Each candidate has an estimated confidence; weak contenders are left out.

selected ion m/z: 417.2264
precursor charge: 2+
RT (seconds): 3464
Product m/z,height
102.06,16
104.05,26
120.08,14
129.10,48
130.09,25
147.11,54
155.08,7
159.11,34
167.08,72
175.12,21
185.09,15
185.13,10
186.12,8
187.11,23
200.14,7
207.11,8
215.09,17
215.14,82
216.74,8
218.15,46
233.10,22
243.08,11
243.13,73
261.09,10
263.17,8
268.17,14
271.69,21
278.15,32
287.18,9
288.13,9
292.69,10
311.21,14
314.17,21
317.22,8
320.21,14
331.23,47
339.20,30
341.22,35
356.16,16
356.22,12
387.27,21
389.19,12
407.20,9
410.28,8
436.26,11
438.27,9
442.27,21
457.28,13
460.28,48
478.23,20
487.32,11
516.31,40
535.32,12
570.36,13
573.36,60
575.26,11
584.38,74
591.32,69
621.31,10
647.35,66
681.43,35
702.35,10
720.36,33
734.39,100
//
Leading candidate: EMLELAK
Confidence in the match: tentative
Next best: LELAEMK - speculative
The fragments do not clearly separate these candidates.
Precursor neutral mass: 832.438 Da
Fragment ions, assuming the first: a1 at 102.06, imm(M) at 104.05, y1-H2O at 129.10, y1-NH3 at 130.09, y1 at 147.11, y2-H2O at 200.14, y2 at 218.15, a2 at 233.10, b2-H2O at 243.08, b2 at 261.09, y5^2+ at 287.18, int ELA at 314.17, y3 at 331.23, b3-H2O at 356.16, int LEL at 356.22, y4-H2O at 442.27, y4 at 460.28, y5 at 573.36
Further peaks fit a co-eluting peptide: LKQSLPPGLAVK (3+), giving y3 at 317.22, b4 at 457.28, y5 at 487.32, b5 at 570.36, y6 at 584.38, y7 at 681.43

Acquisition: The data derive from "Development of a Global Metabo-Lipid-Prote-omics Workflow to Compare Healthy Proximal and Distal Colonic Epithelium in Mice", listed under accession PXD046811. Sample organism: Mus musculus. Experimental condition: genotype: wild type; health: healthy. The digesting enzyme was trypsin. Instrument: Q Exactive HF-X, HCD.